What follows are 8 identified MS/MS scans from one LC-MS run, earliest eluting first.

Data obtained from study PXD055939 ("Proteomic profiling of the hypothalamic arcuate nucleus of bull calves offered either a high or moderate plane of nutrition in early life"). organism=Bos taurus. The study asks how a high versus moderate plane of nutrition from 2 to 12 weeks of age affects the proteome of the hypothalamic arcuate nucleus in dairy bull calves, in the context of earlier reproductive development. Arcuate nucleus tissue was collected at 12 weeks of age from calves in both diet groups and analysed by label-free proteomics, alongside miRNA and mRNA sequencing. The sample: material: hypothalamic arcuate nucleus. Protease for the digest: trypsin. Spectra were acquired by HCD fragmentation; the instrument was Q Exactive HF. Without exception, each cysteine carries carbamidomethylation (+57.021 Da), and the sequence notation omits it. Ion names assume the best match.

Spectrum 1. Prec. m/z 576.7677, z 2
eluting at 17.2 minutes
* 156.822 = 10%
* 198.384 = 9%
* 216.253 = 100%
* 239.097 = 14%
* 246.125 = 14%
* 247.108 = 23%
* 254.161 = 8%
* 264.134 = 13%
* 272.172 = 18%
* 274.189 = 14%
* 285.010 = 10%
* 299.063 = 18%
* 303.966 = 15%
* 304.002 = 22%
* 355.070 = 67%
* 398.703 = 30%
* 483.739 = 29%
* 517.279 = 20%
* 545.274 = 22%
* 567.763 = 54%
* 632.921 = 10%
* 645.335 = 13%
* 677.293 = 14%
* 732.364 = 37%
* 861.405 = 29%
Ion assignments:
- 274.189: y2 +VR
- 517.279: y4 +NE
- 645.335: y5 +Q
- 732.364: y6 +S
- 861.405: y7 +E
- 264.134: a2
- 567.763: prec-H2O²⁺
Candidate sequences:
* QYESQNEVR, near certain
Modifications: none
Elemental formula: C47H73N15O19
Precursor mass error: +0.1 ppm
Share of listed intensity explained: 29%
Protein match: Intraflagellar transport protein 140 homolog (IFT140, E1B860)
Observed mass: 1151.521 Da

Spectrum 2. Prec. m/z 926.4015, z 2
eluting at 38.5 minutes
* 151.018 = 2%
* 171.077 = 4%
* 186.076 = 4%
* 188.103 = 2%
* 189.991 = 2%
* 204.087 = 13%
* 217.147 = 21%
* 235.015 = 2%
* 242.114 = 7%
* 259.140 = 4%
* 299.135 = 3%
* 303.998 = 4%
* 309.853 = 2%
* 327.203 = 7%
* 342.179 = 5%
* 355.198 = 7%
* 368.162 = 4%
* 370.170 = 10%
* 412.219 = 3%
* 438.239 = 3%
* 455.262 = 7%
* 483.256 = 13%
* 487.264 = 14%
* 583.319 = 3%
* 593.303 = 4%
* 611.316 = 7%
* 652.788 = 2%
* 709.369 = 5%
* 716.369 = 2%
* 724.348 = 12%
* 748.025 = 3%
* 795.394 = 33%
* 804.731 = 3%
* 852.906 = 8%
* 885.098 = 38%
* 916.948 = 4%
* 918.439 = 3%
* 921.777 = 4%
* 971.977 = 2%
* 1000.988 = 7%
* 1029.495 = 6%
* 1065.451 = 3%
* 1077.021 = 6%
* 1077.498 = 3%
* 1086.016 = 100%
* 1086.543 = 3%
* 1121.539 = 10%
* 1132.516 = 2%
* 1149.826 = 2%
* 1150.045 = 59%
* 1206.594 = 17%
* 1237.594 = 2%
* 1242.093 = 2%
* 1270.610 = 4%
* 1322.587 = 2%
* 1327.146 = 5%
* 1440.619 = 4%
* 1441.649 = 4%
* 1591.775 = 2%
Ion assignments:
- 487.264: y4
- 716.369: y6 +TQ
- 918.439: y8 +SD
- 1065.451: y9 +M(ox)
- 368.162: b3 +GFY
- 259.140: y2-NH3
- 652.788: y11-NH3²⁺
Candidate sequences:
* GFYYQQM(ox)SDTQPNTR, very likely
Modifications: oxidation on M7
Elemental formula: C79H114N22O28S
Precursor mass error: -0.5 ppm
Share of listed intensity explained: 6%
Protein match: Solute carrier family 7 member 14 (SLC7A14, A0JNI9)
Observed mass: 1850.788 Da

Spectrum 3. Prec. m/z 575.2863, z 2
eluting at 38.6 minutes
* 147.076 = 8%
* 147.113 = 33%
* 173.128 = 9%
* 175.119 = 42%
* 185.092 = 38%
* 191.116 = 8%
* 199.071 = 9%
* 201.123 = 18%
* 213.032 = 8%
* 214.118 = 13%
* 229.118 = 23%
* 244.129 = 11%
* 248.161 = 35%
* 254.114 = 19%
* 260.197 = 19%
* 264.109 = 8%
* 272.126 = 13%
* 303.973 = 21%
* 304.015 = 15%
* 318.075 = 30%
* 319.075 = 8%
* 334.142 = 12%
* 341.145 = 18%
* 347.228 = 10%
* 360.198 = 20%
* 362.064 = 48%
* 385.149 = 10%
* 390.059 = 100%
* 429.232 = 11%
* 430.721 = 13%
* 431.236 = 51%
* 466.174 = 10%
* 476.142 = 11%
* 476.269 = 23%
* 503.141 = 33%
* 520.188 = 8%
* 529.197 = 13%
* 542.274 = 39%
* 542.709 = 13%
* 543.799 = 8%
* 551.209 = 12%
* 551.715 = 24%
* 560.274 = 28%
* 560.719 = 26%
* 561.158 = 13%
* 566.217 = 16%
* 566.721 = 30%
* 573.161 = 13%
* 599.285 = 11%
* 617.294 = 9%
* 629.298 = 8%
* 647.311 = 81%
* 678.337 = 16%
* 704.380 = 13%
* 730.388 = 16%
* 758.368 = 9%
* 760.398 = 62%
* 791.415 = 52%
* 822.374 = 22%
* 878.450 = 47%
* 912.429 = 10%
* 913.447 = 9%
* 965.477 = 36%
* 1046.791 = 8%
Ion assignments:
- 147.113: y1 +K
- 260.197: y2 +I
- 476.269: y4 +SE
- 704.380: y6 +EV
- 791.415: y7 +S
- 878.450: y8 +S
- 965.477: y9 +S
- 185.092: b2 +(ac)-AA
- 272.126: b3 +S
- 430.721: y8-H2O²⁺
- 254.114: b3-H2O
- 341.145: b4-H2O
- 244.129: a3
- 429.232: VSEI internal
Candidate sequences:
* (ac)-AASSSEVSEIK, near certain
Modifications: acetylation on the N-terminus
Elemental formula: C47H80N12O21
Precursor mass error: +1.7 ppm
Share of listed intensity explained: 25%
Protein match: PAXIP1 associated glutamate rich protein 1 (PRRT2, A0AAA9TQS6)
Observed mass: 1148.558 Da

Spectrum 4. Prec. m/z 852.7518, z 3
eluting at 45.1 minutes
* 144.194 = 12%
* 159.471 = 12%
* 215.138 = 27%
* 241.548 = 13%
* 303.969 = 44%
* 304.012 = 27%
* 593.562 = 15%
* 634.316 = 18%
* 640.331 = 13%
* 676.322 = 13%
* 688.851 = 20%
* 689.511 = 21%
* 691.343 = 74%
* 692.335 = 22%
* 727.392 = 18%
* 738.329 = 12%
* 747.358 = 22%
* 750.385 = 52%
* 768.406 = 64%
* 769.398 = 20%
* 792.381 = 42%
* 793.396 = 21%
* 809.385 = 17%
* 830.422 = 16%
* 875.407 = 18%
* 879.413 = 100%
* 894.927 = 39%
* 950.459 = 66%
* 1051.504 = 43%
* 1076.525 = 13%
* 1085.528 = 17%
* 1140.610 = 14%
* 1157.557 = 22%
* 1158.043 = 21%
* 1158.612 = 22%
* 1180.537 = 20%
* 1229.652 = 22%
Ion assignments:
- 634.316: y6
- 691.343: y7 +G
- 792.381: y8 +T
- 879.413: y9 +S
- 950.459: y10 +A
- 1051.504: y11 +T
- 1180.537: y12 +E
- 894.927: y18²⁺
- 1085.528: y22²⁺
- 1157.557: y24²⁺ +GS
- 768.406: b8
- 1158.612: b12
- 1229.652: b13 +A
- 688.851: b14²⁺ +M(ox)
- 1076.525: y22-H2O²⁺
- 750.385: b8-H2O
- 1140.610: b12-H2O
- 830.422: b17-H2O²⁺
- 215.138: a2
Candidate sequences:
* ELGSGPARPPPVAM(ox)ETASTGASDVSR, very likely
Modifications: oxidation on M14
Elemental formula: C105H174N32O40S
Precursor mass error: +2.0 ppm
Share of listed intensity explained: 67%
Protein match: Reticulon (RTN1, E1BP30)
Observed mass: 2555.234 Da

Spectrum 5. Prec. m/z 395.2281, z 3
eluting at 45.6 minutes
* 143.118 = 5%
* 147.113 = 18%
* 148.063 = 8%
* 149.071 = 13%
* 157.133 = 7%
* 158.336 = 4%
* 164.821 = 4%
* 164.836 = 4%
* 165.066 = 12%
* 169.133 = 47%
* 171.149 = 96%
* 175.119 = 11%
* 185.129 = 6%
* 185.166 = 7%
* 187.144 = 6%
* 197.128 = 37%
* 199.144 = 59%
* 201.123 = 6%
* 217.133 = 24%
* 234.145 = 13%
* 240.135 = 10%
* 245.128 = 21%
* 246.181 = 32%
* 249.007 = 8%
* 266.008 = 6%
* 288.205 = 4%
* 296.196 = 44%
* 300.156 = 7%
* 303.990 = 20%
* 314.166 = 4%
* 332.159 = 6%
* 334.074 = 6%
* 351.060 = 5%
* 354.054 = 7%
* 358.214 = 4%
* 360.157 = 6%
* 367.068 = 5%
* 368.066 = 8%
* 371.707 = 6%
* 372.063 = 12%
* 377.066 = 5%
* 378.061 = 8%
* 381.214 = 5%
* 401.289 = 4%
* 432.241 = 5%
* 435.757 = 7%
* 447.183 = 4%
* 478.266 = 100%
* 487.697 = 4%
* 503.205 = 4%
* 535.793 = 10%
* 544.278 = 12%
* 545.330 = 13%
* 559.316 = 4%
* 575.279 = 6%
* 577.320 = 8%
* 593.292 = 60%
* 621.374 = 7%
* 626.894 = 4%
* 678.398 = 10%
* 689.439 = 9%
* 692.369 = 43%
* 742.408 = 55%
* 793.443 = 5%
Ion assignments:
- 175.119: y1 +R
- 288.205: y2 +I
- 401.289: y3 +L
- 742.408: y6 +PED
- 371.707: y6²⁺
- 435.757: y7²⁺ +K
- 535.793: y9²⁺ +AE
- 185.129: b2 +LA
- 314.166: b3 +E
- 157.133: a2
Candidate sequences:
* LAEKPEDLIR, very likely
Modifications: none
Elemental formula: C52H90N14O17
Precursor mass error: +1.4 ppm
Share of listed intensity explained: 11%
Protein match: Protein 4.1 (EPB41, A0AAF6YQG5)
Observed mass: 1182.662 Da

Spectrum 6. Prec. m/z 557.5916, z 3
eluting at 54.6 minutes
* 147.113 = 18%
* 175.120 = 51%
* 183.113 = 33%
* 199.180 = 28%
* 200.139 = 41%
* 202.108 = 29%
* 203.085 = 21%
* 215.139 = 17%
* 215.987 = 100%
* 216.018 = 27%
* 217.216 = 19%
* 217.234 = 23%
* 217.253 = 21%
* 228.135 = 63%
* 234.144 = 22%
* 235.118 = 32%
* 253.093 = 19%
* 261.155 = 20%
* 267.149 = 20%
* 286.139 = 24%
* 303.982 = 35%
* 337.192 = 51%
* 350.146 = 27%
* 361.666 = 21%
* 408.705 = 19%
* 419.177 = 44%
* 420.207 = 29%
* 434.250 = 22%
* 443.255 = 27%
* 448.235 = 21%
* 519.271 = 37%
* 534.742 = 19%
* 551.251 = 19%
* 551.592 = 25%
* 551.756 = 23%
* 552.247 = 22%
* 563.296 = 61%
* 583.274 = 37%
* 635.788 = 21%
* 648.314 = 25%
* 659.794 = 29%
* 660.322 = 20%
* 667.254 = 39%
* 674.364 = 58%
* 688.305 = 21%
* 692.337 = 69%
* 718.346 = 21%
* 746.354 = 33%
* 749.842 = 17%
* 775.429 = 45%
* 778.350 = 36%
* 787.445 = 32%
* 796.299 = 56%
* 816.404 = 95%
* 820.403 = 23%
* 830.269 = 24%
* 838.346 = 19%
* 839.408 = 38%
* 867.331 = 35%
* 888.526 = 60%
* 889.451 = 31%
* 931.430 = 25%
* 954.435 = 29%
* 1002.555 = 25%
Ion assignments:
- 175.120: y1 +R
- 448.235: y3 +LC
- 519.271: y4 +A
- 648.314: y5 +E
- 816.404: y7 +PA
- 408.705: y7²⁺
- 931.430: y8 +D
- 583.274: y10²⁺ +PH
- 361.666: b6-H2O²⁺
- 419.177: b7-H2O²⁺
- 551.592: prec-H2O³⁺
- 350.146: PHD internal
Candidate sequences:
* QETFPHDPAEALCR, near certain
Modifications: only the fixed ones
Elemental formula: C71H107N21O24S
Precursor mass error: +0.7 ppm
Share of listed intensity explained: 20%
Protein match: Protein phosphatase 1E (PPM1E, F1N580)
Observed mass: 1669.753 Da
Likely co-fragmented peptide: M(ox)M(ox)GSEFDFEEMKR (3+, m/z 556.90): y4 563.296, y5 692.337, b7 830.269, y6 839.408, y7 954.435

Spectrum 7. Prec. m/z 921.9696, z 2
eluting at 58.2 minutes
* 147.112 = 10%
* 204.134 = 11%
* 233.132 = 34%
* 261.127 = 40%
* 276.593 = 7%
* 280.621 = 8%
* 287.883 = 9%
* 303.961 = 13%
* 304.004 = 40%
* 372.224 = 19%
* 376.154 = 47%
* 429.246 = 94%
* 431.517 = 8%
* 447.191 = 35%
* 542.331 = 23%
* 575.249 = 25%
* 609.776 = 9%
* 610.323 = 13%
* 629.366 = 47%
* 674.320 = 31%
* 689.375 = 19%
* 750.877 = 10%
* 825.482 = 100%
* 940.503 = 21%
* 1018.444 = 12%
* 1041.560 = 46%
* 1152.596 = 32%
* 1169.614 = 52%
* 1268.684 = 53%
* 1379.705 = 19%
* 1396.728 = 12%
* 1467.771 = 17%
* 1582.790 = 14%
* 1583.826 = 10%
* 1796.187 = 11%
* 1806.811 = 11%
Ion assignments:
- 147.112: y1 +K
- 204.134: y2 +G
- 372.224: y4 +PA
- 429.246: y5 +G
- 542.331: y6 +I
- 629.366: y7 +S
- 825.482: y9 +PV
- 940.503: y10 +D
- 1041.560: y11 +T
- 1169.614: y12 +Q
- 1268.684: y13 +V
- 1396.728: y14 +Q
- 1467.771: y15 +A
- 1582.790: y16 +D
- 261.127: b2 +M(ox)L
- 376.154: b3 +D
- 447.191: b4 +A
- 575.249: b5 +Q
- 674.320: b6 +V
- 1018.444: b9 +QTD
- 1152.596: y12-NH3
- 1379.705: y14-NH3
- 610.323: b6-CH4SO
- 233.132: a2
Candidate sequences:
* M(ox)LDAQVQTDPVSIGPAGK, near certain
Modifications: oxidation on M1
Elemental formula: C78H131N21O28S
Precursor mass error: +2.9 ppm
Share of listed intensity explained: 84%
Protein match: Brain enriched myelin associated protein 1 (BCAS1, A0A3Q1LQB6)
Observed mass: 1841.925 Da

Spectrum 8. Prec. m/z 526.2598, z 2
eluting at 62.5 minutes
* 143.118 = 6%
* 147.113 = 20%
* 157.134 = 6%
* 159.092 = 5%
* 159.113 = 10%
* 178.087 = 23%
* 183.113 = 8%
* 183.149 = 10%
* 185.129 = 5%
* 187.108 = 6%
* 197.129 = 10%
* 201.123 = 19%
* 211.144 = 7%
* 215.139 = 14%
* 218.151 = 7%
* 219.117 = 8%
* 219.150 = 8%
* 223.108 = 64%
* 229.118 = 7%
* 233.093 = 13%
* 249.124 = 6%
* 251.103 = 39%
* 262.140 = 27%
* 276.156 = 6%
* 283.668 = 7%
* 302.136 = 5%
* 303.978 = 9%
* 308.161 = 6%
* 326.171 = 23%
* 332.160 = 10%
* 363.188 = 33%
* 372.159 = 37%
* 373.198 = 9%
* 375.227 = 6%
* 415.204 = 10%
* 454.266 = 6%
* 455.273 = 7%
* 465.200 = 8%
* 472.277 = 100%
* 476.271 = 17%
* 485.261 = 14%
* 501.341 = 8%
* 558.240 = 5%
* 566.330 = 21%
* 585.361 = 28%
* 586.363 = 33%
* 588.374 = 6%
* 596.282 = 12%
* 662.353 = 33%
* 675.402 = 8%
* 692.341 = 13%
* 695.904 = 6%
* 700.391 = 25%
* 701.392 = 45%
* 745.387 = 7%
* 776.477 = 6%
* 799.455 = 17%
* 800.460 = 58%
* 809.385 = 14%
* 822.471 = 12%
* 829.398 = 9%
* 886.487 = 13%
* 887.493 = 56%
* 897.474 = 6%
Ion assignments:
- 147.113: y1 +K
- 276.156: y2 +E
- 363.188: y3 +S
- 476.271: y4 +L
- 662.353: y5 +W
- 809.385: y6 +M(ox)
- 745.387: y6-CH4SO
- 326.171: b3-CH4SO
- 372.159: b3-H2O
- 558.240: b4-H2O
- 215.139: a2
- 159.092: imm. W
Candidate sequences:
* ELM(ox)WLSEK, near certain
Modifications: oxidation on M3
Elemental formula: C47H74N10O15S
Precursor mass error: -0.5 ppm
Share of listed intensity explained: 20%
Protein match: Plectin (PLEC, A0A3Q1MRS3)
Observed mass: 1050.505 Da
Likely co-fragmented peptide: YSVDIPLDK (2+, m/z 525.28): b2 251.103, y2 262.140, y3 375.227, b4 465.200, y4 472.277, y5 585.361, y6 700.391, y7 799.455, y8 886.487